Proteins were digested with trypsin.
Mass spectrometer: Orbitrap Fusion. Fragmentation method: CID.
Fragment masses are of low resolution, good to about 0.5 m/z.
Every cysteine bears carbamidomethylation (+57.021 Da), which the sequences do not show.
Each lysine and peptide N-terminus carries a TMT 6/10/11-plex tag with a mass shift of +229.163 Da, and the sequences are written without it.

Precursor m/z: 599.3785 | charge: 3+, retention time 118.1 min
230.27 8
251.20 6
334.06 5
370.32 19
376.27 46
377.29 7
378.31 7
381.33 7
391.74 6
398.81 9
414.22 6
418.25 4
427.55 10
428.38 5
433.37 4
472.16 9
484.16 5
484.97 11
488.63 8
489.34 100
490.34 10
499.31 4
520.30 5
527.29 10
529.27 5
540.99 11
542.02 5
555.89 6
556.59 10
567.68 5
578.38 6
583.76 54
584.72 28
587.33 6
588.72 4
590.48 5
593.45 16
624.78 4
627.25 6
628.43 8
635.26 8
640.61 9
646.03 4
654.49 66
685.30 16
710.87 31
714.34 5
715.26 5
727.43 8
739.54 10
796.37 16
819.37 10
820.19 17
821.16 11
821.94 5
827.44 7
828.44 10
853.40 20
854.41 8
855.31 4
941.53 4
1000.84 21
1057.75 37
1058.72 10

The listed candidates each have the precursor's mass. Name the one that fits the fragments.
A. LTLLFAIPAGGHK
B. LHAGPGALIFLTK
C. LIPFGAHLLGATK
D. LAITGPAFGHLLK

Chosen: D (LAITGPAFGHLLK). Count of matched b and y ions: 5 for A, 5 for B, 7 for C and 20 for D.

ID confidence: 99%
Matched peaks: 376.27 y(1) | 489.34 y(2) | 739.54 y(4) | 370.32 y(4)^2 | 796.37 y(5) | 398.81 y(5)^2 | 556.59 y(8)^2 | 635.26 y(10)^2 | 727.43 y(12)^2 | 414.22 b(2) | 527.29 b(3) | 628.43 b(4) | 685.30 b(5) | 391.74 b(6)^2 | 853.40 b(7) | 427.55 b(7)^2 | 1057.75 b(9) | 529.27 b(9)^2 | 654.49 b(11)^2 | 710.87 b(12)^2 | 472.16 y(6)^2 or y(2)-17 | 593.45 precursor-18^3 | 377.29 y(1) iso1 | 490.34 y(2) iso1 | 854.41 b(7) iso1 | 1058.72 b(9) iso1